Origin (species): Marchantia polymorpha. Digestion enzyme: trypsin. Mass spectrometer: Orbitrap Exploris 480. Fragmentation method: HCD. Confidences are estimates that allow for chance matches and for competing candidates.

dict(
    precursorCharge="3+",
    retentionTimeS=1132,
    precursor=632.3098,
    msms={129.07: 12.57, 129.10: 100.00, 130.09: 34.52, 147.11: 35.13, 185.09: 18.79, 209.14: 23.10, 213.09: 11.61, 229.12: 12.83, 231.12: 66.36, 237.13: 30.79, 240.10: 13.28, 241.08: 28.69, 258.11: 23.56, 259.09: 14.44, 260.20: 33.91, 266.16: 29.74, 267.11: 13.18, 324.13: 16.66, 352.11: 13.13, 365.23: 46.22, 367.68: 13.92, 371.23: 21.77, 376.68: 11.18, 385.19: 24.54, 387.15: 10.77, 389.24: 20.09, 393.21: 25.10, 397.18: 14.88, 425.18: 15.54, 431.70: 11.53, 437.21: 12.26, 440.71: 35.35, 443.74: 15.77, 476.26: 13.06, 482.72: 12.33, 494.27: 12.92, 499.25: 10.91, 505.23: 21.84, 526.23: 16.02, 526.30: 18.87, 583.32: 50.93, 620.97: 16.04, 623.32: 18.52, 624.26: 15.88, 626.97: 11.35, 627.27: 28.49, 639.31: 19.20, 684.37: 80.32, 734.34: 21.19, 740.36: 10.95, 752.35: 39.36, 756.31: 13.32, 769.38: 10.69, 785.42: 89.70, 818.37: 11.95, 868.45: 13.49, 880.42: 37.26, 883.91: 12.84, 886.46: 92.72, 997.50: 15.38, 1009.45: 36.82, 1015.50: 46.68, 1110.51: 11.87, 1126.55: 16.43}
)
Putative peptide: KHVEEEQETTTGHELK
Confidence: very strong, 99%
Chemical formula: C79H127N23O31
Calculated monoisotopic mass: 1893.9068 Da
Matched intensity: 81%
Bonds covered: 15 of 15
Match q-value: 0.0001
Protein: Uncharacterized protein (AXG93_4360s1130, A0A176W1C0)
Protein positions: 225-240
Organism: Marchantia polymorpha
Observed mass: 1893.908 Da
Order not fixed by the main ion series: none
Explained peaks: 129.10: y1-H2O, 130.09: y1-NH3, 147.11: y1, 209.14: int HV-CO, 229.12: int VE, 237.13: int HV, 240.10: int EQ-H2O, 241.08: int EE-H2O, 258.11: int EQ, 259.09: int EE, 260.20: y2, 266.16: b2, 267.11: int HE, 324.13: int GHE, 365.23: b3, 367.68: b6-H2O^2, 371.23: y3-H2O, 376.68: b6^2, 387.15: int EEQ, 389.24: y3, 393.21: y7^2, 397.18: int TTGH, 425.18: int TGHE, 431.70: b7-H2O^2, 437.21: int GHEL, 440.71: b7^2, 443.74: y8^2, 476.26: b4-H2O, 494.27: b4, 499.25: y9-H2O^2, 505.23: b8^2, 526.30: y4, 583.32: y5, 623.32: b5, 684.37: y6, 734.34: b6-H2O, 752.35: b6, 785.42: y7, 818.37: b14^2, 868.45: y8-H2O, 880.42: b7, 883.91: y15^2, 886.46: y8, 997.50: y9-H2O, 1009.45: b8, 1015.50: y9, 1110.51: b9